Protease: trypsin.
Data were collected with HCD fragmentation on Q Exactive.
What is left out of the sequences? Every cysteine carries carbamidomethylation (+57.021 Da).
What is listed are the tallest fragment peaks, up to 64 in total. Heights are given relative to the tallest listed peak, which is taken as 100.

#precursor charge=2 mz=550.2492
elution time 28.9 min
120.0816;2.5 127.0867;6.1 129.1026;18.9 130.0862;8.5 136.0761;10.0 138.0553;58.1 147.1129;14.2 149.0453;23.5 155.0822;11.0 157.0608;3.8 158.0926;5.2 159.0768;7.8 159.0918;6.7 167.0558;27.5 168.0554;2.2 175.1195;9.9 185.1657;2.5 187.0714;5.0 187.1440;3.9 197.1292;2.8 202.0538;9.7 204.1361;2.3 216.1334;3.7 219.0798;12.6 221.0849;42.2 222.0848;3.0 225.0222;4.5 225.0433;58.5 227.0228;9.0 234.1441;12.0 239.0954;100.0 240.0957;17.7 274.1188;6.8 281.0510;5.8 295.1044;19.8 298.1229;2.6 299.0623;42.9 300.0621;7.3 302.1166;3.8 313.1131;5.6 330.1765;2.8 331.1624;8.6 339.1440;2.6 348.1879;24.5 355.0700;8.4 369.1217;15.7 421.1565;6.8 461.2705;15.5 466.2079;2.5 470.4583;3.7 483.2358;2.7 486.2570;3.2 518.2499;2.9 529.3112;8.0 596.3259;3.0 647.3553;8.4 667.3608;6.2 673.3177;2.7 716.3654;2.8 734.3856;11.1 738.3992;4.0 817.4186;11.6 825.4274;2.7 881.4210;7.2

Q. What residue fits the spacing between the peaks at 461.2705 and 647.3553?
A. Difference 186.0848, in line with tryptophan (W) (residue mass 186.0793).

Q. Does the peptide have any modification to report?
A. Yes, it carries oxidation on M2 and oxidation on M3.

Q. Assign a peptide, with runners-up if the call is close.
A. AM(+15.99)M(+15.99)SWINSK (confidence 99%)

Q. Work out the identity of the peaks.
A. 348.1879 y3; 129.1026 y1-H2O; 461.2705 y4; 147.1129 y1; 219.0798 b2; 234.1441 y2; 817.4186 y7-CH4SO; 734.3856 y6; 155.0822 b2-CH4SO; 331.1624 y3-NH3; 130.0862 y1-NH3; 647.3553 y5; 881.4210 y7; 159.0918 immonium W; 302.1166 b3-CH4SO; 216.1334 y2-H2O; 518.2499 parent-CH4SO(2+); 330.1765 y3-H2O; 716.3654 y6-H2O